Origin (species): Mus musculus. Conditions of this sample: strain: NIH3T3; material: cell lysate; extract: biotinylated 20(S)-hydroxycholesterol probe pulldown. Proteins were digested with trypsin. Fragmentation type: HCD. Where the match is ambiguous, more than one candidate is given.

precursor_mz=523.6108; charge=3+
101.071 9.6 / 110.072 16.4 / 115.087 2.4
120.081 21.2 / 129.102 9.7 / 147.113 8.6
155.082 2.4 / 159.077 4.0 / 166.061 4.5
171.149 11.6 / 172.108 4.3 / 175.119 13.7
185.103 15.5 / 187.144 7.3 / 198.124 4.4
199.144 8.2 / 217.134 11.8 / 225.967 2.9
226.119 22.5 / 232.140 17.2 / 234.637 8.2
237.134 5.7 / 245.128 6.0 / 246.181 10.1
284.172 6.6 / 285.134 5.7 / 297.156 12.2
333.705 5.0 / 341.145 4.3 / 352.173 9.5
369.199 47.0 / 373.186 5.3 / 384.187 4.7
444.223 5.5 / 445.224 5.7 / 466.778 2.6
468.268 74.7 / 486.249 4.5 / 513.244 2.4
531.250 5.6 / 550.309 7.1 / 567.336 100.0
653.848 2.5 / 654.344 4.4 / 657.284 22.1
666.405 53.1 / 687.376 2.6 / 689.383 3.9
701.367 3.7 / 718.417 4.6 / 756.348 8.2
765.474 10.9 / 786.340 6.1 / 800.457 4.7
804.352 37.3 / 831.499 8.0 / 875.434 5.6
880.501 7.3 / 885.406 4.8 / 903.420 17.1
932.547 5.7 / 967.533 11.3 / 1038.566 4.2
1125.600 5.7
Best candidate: FPQASASDVVVVHGR
Confidence in the match: 98%
Other contenders: n/a
PTMs: none
Calculated monoisotopic mass: 1567.8107 Da
Matched intensity: 81%
Backbone bonds with an ion: 13 of 14
Order taken from the database: F1-P2
Assignments: 101.071 immonium Q; 110.072 immonium H; 120.081 immonium F; 159.077 int. AS; 171.149 int. VV-CO; 175.119 y1; 185.103 y3++; 198.124 int. PQ-CO; 199.144 int. VV; 217.134 a2; 226.119 int. PQ; 232.140 y2; 234.637 y4++; 237.134 int. VH; 245.128 b2; 284.172 y5++; 297.156 int. PQA; 333.705 y6++; 352.173 y3-NH3; 369.199 y3; 373.186 b3; 384.187 int. PQAS; 444.223 b4; 468.268 y4; 513.244 b5-H2O; 531.250 b5; 550.309 y5-NH3; 567.336 y5; 653.848 y13-H2O++; 654.344 y13-NH3++; 666.405 y6; 765.474 y7; 786.340 b8-H2O; 804.352 b8; 880.501 y8; 885.406 b9-H2O; 903.420 b9; 967.533 y9; 1038.566 y10; 1125.600 y11